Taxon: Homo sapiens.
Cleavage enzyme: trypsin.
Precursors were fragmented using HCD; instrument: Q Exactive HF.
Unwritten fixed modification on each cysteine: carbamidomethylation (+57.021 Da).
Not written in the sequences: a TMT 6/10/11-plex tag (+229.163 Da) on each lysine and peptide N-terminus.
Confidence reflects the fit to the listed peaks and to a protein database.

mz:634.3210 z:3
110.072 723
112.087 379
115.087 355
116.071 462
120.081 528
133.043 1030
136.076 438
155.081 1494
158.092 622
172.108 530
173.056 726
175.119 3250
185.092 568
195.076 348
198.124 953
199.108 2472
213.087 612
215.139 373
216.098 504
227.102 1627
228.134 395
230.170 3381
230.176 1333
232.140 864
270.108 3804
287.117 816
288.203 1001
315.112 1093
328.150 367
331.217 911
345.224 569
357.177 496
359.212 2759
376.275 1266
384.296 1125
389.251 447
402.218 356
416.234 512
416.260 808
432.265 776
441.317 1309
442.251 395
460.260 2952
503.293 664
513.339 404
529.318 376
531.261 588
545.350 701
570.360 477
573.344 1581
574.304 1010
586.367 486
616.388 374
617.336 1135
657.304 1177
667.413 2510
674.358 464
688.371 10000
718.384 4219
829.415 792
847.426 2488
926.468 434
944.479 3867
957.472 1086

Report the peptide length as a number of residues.
Number of residues: 15.

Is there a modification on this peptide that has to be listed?
The answer is no.

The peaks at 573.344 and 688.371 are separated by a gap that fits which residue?
The two peaks differ by 115.027; this matches aspartate (D), residue mass 115.027.

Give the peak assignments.
112.087 immonium R-NH3, 155.081 int PG, 158.092 y1-NH3, 173.056 int GD, 175.119 y1, 185.092 int DP-CO, 199.108 int PE-CO, 213.087 int DP, 215.139 int TL, 216.098 int TN, 227.102 int PE, 230.170 intact tag, 270.108 int DPG, 288.203 y2, 328.150 int PET, 331.217 a1, 359.212 b1, 389.251 y3, 432.265 a2, 442.251 b2-H2O, 460.260 b2, 503.293 y4, 545.350 a3, 573.344 b3, 617.336 y5, 688.371 b4, 718.384 y6, 829.415 y7-H2O, 847.426 y7, 926.468 y8-H2O, 944.479 y8, 957.472 b7

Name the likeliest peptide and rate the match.
- ETLDPGDPETNNTIR (confident)

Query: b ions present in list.
b1, b2, b3, b4 and b7.